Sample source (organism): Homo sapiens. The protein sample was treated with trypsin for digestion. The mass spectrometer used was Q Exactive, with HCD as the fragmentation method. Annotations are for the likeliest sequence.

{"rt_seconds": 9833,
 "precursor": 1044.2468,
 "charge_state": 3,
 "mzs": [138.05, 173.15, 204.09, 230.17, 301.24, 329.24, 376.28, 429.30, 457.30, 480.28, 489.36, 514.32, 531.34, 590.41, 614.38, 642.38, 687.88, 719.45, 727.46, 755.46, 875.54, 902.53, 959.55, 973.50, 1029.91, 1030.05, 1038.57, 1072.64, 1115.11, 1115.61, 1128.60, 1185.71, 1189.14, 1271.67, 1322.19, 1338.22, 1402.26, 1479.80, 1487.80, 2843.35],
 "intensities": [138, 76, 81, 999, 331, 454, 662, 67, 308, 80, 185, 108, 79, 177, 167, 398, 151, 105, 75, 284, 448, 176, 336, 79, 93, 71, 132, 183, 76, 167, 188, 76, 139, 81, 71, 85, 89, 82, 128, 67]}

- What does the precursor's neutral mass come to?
  Result 3129.719 Da; calc: (m/z − 1.00728) × 3.

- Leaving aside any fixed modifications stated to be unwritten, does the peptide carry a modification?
  Yes, the peptide carries a TMT 6/10/11-plex tag on the N-terminus and a TMT 6/10/11-plex tag on K26.

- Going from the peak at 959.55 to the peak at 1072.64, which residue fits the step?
  The residue mass of leucine or isoleucine (L/I) is 113.08, which matches the gap of 113.09.

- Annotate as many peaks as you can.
  376.28 y1 +K(tmt) | 489.36 y2 +I | 590.41 y3 +T | 719.45 y4 +E | 875.54 y6 +GV | 687.88 y11++ | 1030.05 y18++ | 1115.11 y20++ +GI | 329.24 b1 +(tmt)-V | 457.30 b2 +Q | 514.32 b3 +G | 642.38 b4 +Q | 755.46 b5 +L | 902.53 b6 +F | 959.55 b7 +G | 1072.64 b8 +I | 1185.71 b9 +L | 1128.60 b20++ | 301.24 a1 | 429.30 a2 | 614.38 a4 | 727.46 a5 | 1038.57 p-NH3+++ | 230.17 tag ion | 1115.61 y20++ iso1

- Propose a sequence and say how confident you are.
  (tmt)-VQGQLFGILTAAAQEGGRNDGVETIK(tmt) (confidence 99%)

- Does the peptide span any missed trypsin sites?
  1 skipped, after R18.

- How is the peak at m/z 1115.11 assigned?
  m/z 1115.11 is y20++: the last 20 residues (GILTAAAQEGGRNDGVETIK), charge 2+.

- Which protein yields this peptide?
  Mitochondria-eating protein (SPATA18, Q8TC71), residues 50 to 75.